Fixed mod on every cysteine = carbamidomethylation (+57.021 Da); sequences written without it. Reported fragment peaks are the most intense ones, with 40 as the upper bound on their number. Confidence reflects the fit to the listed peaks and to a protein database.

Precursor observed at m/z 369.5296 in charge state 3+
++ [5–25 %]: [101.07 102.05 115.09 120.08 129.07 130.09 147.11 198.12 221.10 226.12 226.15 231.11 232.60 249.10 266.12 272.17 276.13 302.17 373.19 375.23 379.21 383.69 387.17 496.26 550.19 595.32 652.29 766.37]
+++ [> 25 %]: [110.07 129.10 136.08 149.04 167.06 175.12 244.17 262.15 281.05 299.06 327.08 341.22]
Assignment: PQFQQHPPK
Assignment confidence: firm, 98%
Modified residues: none
Molecular formula: C51H75N15O13
Mass error: +0.1 ppm
Bonds covered: 5 of 8
Source protein: Isoform 3 of Calcium-binding tyrosine phosphorylation-regulated protein (CABYR, O75952-3)
Residues: 233-241
Order not fixed by the main ion series: P1-Q2, Q4-H6
Identified fragments:
- 147.11: y1
- 244.17: y2
- 341.22: y3
- 226.12: b2
- 373.19: b3
- 766.37: b6
- 383.69: b6^2
- 129.10: y1-H2O
- 130.09: y1-NH3
- 226.15: y2-H2O
- 198.12: a2
- 101.07: Imm-Q
- 110.07: Imm-H
- 120.08: Imm-F

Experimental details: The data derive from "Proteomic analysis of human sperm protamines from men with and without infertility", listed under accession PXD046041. Organism of origin: Homo sapiens. Sample details: material: sperm; extract: acid-extracted protamines, gel bands of protamine 1 and 2. Digest: trypsin. Instrument of acquisition: Orbitrap Fusion Lumos.